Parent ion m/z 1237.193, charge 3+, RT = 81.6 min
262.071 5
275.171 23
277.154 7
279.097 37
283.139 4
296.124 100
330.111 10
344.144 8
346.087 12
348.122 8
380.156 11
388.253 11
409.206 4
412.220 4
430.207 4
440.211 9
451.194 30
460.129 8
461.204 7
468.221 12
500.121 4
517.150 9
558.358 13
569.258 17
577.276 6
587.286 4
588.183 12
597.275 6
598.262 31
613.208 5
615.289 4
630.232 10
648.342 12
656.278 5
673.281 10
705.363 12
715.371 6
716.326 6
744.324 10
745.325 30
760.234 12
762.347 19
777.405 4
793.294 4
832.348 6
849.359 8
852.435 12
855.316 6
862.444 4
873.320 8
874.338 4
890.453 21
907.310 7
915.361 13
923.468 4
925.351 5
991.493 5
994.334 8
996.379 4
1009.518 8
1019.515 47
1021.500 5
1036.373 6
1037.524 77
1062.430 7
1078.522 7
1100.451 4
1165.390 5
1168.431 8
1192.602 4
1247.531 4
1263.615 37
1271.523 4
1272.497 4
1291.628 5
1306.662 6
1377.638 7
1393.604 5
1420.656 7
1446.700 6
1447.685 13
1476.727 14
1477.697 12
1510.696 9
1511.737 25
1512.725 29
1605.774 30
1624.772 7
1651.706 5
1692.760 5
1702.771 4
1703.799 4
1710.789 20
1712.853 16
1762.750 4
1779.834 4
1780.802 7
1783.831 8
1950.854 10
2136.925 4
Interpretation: NAGPGAFFKFPEGGVESSGN(deam)GGAGNSFGDAGNDDDLYN [0.65]; or NAGPGAFFKFPEGGVESSGNGGAGN(deam)SFGDAGNDDDLYN [0.10]
Too few site-determining ions to place the modification firmly.
Neutral mass: 3708.557 Da
Identified fragments (top candidate): 296.12 = y2; 409.21 = y3; 925.35 = y8; 996.38 = y9; 1168.43 = y11; 1762.75 = y36++; 468.22 = b6; 615.29 = b7; 762.35 = b8; 890.45 = b9; 1037.52 = b10; 1263.62 = b12; 1377.64 = b14; 1476.73 = b15; 1605.77 = b16; 1779.83 = b18; 2136.93 = b23; 279.10 = y2-NH3; 380.16 = b5-NH3; 451.19 = b6-NH3; 597.28 = b7-H2O; 598.26 = b7-NH3; 745.33 = b8-NH3; 1019.52 = b10-H2O; 277.15 = int LY; 283.14 = int AGPG; 344.14 = int DDL; 346.09 = int DDD; 440.21 = int PEGGV; 460.13 = int NDDD; 569.26 = int PEGGVE

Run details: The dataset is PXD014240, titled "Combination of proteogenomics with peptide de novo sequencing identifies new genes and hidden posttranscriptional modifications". Sample origin: Sordaria macrospora. Conditions of this sample: strain: R19027 (wild type); genotype: wild type; genome: PRJNA391581; material: mycelium; time: 7 days; medium: BMM liquid medium; method: trypsin digestion, pH 8. The peptides result from digestion with trypsin.